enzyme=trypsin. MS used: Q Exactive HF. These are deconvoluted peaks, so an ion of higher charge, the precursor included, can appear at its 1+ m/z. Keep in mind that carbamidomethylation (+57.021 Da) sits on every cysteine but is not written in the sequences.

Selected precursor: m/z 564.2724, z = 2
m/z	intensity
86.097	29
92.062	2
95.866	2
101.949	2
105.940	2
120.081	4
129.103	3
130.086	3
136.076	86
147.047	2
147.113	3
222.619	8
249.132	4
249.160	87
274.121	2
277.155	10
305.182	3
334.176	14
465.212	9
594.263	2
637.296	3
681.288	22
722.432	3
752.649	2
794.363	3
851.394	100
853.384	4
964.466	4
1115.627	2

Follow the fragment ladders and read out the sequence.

The precursor sits at m/z 564.2724 with charge 2+, so the neutral mass is 1126.530 Da.

Beginning at water plus a proton (19.018), read the y ions from the C-terminus:
y1 147.113: +128.095 = K
y3 305.182: +158.069 = perhaps A + S, or G + T (order unknown)
y4 465.212: +160.030 = C(+57.02)
y5 594.263: +129.051 = E
y6 681.288: +87.025 = S
y7 794.363: +113.075 = L/I
y8 851.394: +57.031 = G
y9 964.466: +113.072 = L/I
Between the last y ion and the whole peptide (MH+): 163.07 = Y

Here is the b series, read from the N-terminus and starting from a proton (1.007):
b2 277.155: +276.148 = perhaps L/I + Y (order unknown)
b3 334.176: +57.021 = G

These singly charged ions give only part of the sequence: YLGLSEC{158.069}K. Mass does not tell L from I, so L stands for either.

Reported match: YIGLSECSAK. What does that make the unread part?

158.069 = SA (calculated 158.069)
Calculated mass 1126.533 Da; observed 1126.530 Da.

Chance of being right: 0.99
Assignments: 86.097 = imm L/I, 129.103 = y1-H2O, 130.086 = y1-NH3, 136.076 = imm Y, 147.113 = y1, 249.160 = a2, 277.155 = b2, 305.182 = y3, 334.176 = b3, 465.212 = y4, 594.263 = y5, 681.288 = y6, 794.363 = y7, 851.394 = y8, 964.466 = y9